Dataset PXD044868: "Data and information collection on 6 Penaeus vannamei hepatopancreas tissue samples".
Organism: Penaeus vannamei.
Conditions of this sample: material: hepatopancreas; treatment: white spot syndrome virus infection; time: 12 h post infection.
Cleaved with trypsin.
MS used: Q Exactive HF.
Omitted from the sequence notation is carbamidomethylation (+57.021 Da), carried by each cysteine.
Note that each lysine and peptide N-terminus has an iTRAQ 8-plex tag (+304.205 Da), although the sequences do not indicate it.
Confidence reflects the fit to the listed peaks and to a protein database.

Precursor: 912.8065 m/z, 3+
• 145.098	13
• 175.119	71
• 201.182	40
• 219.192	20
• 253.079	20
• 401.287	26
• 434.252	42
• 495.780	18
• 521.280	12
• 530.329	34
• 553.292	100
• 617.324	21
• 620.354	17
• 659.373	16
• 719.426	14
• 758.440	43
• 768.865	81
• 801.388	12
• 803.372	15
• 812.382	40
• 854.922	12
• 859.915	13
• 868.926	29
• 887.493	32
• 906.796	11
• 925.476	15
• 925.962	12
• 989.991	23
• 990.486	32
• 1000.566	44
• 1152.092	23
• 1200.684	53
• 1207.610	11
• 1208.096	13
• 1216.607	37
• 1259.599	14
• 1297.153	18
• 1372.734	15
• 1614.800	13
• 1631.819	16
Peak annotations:
| m/z | ion |
|---|---|
| 175.119 | y1 |
| 401.287 | y3 |
| 434.252 | b1 |
| 495.780 | b6(2+) |
| 530.329 | y4 |
| 553.292 | b7(2+) |
| 617.324 | b8(2+) |
| 620.354 | b3 |
| 659.373 | y5 |
| 719.426 | b4 |
| 758.440 | y6 |
| 768.865 | b11(2+) |
| 803.372 | b12-H2O(2+) |
| 812.382 | b12(2+) |
| 859.915 | b13-H2O(2+) |
| 868.926 | b13(2+) |
| 887.493 | y7 |
| 906.796 | parent-H2O(3+) |
| 925.476 | b14(2+) |
| 989.991 | b15(2+) |
| 990.486 | b15(2+) 13C |
| 1000.566 | y8 |
| 1152.092 | y20(2+) |
| 1200.684 | y10 |
| 1216.607 | b8-NH3 |
| 1372.734 | y12 |
| 1614.800 | y14-NH3 |
| 1631.819 | y14 |
Best match: ESVVRDDQMGDSILEVEELIR
Certainty: confident
Modifications: only the fixed ones; Molecular formula: C108[13C]7H194N31[15N]O42S; Monoisotopic mass: 2735.3954 Da; Mass error: +0.8 ppm; Intensity explained: 82%; Bond coverage: 16 of 20; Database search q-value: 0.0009; Protein's organism: Penaeus vannamei; Order not shown by the fragments: S2-V3, R5-D6, G10-D11